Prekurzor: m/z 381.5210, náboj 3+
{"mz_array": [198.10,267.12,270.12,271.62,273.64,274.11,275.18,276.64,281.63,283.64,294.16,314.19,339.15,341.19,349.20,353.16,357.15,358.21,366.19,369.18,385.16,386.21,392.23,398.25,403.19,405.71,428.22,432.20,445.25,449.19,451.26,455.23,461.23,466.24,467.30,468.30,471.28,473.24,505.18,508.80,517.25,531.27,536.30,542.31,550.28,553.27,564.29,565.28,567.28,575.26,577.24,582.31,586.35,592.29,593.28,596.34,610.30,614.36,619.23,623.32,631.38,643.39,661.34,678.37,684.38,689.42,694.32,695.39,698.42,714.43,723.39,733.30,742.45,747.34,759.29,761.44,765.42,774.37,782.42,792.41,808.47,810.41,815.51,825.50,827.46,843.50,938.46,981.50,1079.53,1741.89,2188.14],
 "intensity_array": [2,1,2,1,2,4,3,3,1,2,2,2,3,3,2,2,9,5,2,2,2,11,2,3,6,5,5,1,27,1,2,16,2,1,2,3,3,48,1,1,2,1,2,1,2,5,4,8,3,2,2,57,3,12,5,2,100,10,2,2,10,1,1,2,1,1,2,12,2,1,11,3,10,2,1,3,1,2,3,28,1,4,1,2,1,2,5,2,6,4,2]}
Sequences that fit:
* RTQSHISQW (90%)
PTMs: none
Theoretical neutral mass: 1141.5629 Da
Cleavages seen: 6 of 8
Protein: CBP80/20-dependent translation initiation factor (CTIF, O43310)
Residues: 53-61
Precursor neutral mass: 1141.541 Da
What each peak is:
* 610.30 = b(5)
* 582.31 = a(5)
* 473.24 = b(4)
* 792.41 = b(7)-H2O
* 445.25 = a(4)
* 455.23 = b(4)-H2O
* 695.39 = a(6)
* 592.29 = b(5)-H2O
* 723.39 = b(6)
* 386.21 = b(3)
* 405.71 = b(7)(2+)
* 593.28 = b(5)-NH3
* 358.21 = a(3)
* 938.46 = b(8)
* 810.41 = b(7)
* 782.42 = a(7)
* 369.18 = b(3)-NH3
* 461.23 = b(8)-NH3(2+)
* 466.24 = internal QSHI

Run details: Sample source (organism): Homo sapiens. Pleural effusion cells lysed; HLA class I complexes immunoprecipitated with W6/32 on Protein A resin, eluted with 10% acetic acid, filtered through a 5 kDa cutoff; Evosep One Whisper 20 SPD, timsTOF Pro 2 DDA with iRT peptides. Recorded for this sample: material: pleural effusion cells; clinical group: epithelioid malignant pleural mesothelioma; extract: HLA class I peptides (W6/32 immunoprecipitation). The peptides under study were measured in the absence of a protease digestion step. The mass spectrometer used for acquisition was Bruker Daltonics timsTOF series.